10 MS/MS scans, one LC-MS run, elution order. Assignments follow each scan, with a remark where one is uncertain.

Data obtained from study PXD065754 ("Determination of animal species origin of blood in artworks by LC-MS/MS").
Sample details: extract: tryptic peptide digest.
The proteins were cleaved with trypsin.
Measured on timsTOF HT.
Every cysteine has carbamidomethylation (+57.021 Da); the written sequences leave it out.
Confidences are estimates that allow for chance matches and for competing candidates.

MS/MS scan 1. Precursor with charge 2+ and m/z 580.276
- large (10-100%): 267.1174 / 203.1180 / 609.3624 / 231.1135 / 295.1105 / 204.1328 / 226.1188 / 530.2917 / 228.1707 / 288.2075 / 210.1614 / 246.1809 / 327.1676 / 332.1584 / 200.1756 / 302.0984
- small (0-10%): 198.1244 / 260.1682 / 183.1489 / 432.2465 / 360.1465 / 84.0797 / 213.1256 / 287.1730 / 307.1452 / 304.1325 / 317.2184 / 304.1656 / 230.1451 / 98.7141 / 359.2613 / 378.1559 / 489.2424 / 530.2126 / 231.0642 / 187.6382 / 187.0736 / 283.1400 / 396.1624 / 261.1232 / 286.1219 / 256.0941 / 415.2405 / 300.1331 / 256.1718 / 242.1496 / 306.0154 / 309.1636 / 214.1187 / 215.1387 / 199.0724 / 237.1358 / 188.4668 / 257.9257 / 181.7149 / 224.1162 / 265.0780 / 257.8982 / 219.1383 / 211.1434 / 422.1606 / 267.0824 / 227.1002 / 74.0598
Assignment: unassigned
Measured neutral mass: 1158.537 Da

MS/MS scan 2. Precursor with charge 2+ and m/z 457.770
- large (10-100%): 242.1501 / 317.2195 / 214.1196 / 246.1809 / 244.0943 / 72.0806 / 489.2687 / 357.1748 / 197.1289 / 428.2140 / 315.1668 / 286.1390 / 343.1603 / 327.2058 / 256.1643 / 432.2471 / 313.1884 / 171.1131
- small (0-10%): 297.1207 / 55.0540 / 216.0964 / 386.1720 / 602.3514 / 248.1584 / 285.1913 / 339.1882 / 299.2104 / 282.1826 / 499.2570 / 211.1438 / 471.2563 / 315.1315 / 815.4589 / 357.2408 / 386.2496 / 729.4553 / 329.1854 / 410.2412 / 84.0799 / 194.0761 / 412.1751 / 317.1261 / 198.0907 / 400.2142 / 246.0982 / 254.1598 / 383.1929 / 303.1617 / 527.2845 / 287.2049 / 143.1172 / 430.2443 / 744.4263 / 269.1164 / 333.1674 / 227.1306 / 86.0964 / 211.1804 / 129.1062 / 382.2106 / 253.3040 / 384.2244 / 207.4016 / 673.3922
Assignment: VAAALGDAVK (prob. 99%)
Mods: none | Calculated monoisotopic mass: 913.5233 Da | Cleavages seen: 8 of 9 | Measured neutral mass: 913.525 Da | Order not fixed by the main ion series: V9-K10
Peak labels: 72.0806 is V immonium, 84.0799 is K-NH3 immonium, 86.0964 is L/I immonium, 143.1172 is a2, 171.1131 is b2, 214.1196 is AAA internal, 242.1501 is b3, 244.0943 is GDA internal, 246.1809 is y2, 256.1643 is AAL internal, 285.1913 is a4, 286.1390 is LGD internal, 299.2104 is y3-H2O, 313.1884 is b4, 317.2195 is y3, 327.2058 is AAAL internal, 343.1603 is GDAV internal, 357.1748 is ALGD internal, 432.2471 is y4, 471.2563 is y5-H2O, 489.2687 is y5, 602.3514 is y6, 673.3922 is y7, 744.4263 is y8, 815.4589 is y9

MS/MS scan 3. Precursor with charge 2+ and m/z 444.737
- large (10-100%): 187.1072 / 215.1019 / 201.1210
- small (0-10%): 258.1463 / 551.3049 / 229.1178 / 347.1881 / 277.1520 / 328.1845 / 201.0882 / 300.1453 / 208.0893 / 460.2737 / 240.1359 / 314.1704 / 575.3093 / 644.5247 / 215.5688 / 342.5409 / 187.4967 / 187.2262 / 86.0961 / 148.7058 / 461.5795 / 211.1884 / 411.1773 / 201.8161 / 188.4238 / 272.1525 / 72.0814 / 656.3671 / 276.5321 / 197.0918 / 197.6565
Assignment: EALDIAEK (prob. 90%)
Mods: none | Calculated monoisotopic mass: 887.4600 Da | Cleavages seen: 4 of 7 | Measured neutral mass: 887.459 Da | Order not fixed by the main ion series: E1-A2, A6-K8
Peak labels: 86.0961 is L/I immonium, 201.0882 is b2, 258.1463 is y2-H2O, 314.1704 is b3, 347.1881 is y3, 460.2737 is y4, 575.3093 is y5

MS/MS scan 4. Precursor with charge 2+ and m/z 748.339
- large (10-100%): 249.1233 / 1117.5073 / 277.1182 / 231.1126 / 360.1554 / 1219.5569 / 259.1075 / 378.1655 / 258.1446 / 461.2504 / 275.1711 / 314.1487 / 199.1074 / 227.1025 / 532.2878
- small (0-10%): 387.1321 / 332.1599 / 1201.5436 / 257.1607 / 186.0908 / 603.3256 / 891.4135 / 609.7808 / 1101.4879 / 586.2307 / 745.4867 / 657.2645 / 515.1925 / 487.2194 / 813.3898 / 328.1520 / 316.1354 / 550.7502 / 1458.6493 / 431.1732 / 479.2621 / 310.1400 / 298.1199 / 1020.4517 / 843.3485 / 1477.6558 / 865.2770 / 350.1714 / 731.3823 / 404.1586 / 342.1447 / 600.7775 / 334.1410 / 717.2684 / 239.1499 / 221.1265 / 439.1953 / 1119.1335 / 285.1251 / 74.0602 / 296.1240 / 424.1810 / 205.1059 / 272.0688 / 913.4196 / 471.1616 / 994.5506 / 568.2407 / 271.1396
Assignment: no peptide assigned
Measured neutral mass: 1494.663 Da
Part of the spectrum fits: EFTPECQAAWQK/2 at m/z 747.84, with 275.1711 is y2, 277.1182 is b2, 378.1655 is b3, 461.2504 is y3, 532.2878 is y4, 603.3256 is y5, 731.3823 is y6, 891.4135 is y7, 1020.4517 is y8, 1117.5073 is y9

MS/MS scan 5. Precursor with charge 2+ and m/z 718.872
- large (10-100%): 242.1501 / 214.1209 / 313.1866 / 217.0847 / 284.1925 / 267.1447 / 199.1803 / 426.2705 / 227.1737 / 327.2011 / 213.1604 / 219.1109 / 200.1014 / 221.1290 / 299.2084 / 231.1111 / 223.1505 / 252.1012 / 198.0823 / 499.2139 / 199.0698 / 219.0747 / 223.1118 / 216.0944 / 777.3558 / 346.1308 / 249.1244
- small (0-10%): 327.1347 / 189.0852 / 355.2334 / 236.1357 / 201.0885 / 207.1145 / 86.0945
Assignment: no reliable match
Measured neutral mass: 1435.729 Da

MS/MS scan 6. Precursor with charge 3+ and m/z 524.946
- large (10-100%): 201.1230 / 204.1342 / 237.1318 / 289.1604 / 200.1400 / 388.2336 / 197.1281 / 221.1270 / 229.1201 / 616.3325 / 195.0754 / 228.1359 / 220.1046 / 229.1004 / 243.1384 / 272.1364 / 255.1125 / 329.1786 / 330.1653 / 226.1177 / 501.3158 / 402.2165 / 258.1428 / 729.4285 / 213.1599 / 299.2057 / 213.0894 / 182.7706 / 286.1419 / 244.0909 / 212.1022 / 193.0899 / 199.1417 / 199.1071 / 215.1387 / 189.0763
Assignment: TVETDAGVALDLVNR (prob. 99%)
Mods: none | Calculated monoisotopic mass: 1571.8155 Da | Cleavages seen: 7 of 14 | Measured neutral mass: 1571.816 Da | Order not fixed by the main ion series: T1-V2, T4-A9, N14-R15
Peak labels: 201.1230 is b2, 228.1359 is AGV internal, 244.0909 is DAG internal, 272.1364 is y2-NH3, 289.1604 is y2, 330.1653 is b3, 388.2336 is y3, 501.3158 is y4, 616.3325 is y5, 729.4285 is y6

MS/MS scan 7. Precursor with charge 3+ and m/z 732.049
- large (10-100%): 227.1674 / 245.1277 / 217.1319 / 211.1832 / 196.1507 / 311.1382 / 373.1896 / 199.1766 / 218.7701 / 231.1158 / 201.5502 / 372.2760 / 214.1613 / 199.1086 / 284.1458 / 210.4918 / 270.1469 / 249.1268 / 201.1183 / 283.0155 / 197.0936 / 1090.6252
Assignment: unassigned
Measured neutral mass: 2193.125 Da

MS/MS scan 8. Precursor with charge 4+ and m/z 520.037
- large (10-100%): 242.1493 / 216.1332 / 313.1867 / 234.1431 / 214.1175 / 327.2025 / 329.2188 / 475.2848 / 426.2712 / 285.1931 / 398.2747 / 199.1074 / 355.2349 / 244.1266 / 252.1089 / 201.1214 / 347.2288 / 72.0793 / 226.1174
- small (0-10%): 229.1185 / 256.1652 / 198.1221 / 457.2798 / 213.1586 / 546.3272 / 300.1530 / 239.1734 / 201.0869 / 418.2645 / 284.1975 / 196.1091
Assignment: VAAALVEAVNHIDDIAGALSK (prob. 90%)
Mods: none | Calculated monoisotopic mass: 2076.1215 Da | Cleavages seen: 8 of 20 | Measured neutral mass: 2076.119 Da | Order not fixed by the main ion series: V1-A3, V6-I15, S20-K21
Peak labels: 72.0793 is V immonium, 201.0869 is EA internal, 201.1214 is y4-NH3++, 213.1586 is LV internal, 214.1175 is VN internal, 216.1332 is y2-H2O, 229.1185 is VE internal, 234.1431 is y2, 242.1493 is b3, 252.1089 is NH internal, 256.1652 is AAL internal, 284.1975 is ALV internal, 285.1931 is a4, 300.1530 is VEA internal, 313.1867 is b4, 327.2025 is AAAL internal, 329.2188 is y3-H2O, 347.2288 is y3, 355.2349 is AALV internal, 398.2747 is a5, 418.2645 is y4, 426.2712 is b5, 457.2798 is y5-H2O, 475.2848 is y5, 546.3272 is y6

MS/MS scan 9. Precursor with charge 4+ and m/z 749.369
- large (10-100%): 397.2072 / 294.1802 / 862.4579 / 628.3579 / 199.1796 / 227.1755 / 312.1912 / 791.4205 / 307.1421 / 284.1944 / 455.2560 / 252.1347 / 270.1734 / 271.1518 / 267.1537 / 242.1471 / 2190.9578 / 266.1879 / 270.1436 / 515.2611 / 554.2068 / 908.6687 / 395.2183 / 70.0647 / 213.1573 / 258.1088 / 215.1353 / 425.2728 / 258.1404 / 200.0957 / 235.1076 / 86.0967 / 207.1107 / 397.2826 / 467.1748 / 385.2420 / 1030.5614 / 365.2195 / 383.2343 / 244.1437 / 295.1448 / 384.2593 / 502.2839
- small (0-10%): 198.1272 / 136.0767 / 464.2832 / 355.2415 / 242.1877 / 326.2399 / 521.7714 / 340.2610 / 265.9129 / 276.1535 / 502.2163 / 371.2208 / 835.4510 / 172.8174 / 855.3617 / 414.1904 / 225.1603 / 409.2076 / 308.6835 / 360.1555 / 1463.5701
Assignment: RNPFLYAPTILGVAADYEHALQSCCK (prob. 90%)
Mods: only the fixed ones | Calculated monoisotopic mass: 2993.4528 Da | Cleavages seen: 8 of 25 | Measured neutral mass: 2993.447 Da | Order not fixed by the main ion series: R1-N2, P3-F4, P8-Q22, C25-K26
Peak labels: 70.0647 is P immonium, 86.0967 is L/I immonium, 252.1347 is APT-H2O internal, 258.1088 is AAD internal, 258.1404 is b4++, 270.1436 is APT internal, 271.1518 is b2, 294.1802 is PTI-H2O internal, 307.1421 is y2, 312.1912 is PTI internal, 385.2420 is TILG internal, 425.2728 is PTIL internal, 467.1748 is y3, 554.2068 is y4, 628.3579 is b5, 791.4205 is b6, 862.4579 is b7

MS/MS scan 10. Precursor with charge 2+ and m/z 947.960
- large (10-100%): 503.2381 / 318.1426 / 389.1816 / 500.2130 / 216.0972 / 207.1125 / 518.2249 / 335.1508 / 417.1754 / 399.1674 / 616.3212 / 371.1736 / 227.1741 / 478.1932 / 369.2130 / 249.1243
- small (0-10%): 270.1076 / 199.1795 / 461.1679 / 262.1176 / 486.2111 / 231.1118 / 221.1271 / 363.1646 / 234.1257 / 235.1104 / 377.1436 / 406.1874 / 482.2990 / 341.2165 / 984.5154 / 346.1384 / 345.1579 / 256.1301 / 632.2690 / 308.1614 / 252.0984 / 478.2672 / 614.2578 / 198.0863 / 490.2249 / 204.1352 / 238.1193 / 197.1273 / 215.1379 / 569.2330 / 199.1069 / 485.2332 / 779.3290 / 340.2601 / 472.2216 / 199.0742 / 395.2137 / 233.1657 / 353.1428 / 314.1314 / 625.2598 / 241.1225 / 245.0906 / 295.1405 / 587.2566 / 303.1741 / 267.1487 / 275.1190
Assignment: QASFTNFDPTGLLPACR (prob. 90%)
Mods: only the fixed ones | Calculated monoisotopic mass: 1893.9043 Da | Cleavages seen: 5 of 16 | Measured neutral mass: 1893.905 Da | Order not fixed by the main ion series: Q1-D8, P9-L12, C16-R17
Peak labels: 238.1193 is PTG-H2O internal, 256.1301 is PTG internal, 270.1076 is b3-NH3, 314.1314 is DPT internal, 335.1508 is y2, 363.1646 is FTN internal, 369.2130 is PTGL internal, 377.1436 is NFD internal, 406.1874 is y3, 417.1754 is b4-NH3, 478.1932 is TNFD internal, 482.2990 is PTGLL internal, 486.2111 is y4-NH3, 503.2381 is y4, 518.2249 is b5-NH3, 616.3212 is y5, 632.2690 is b6-NH3, 779.3290 is b7-NH3, 984.5154 is y9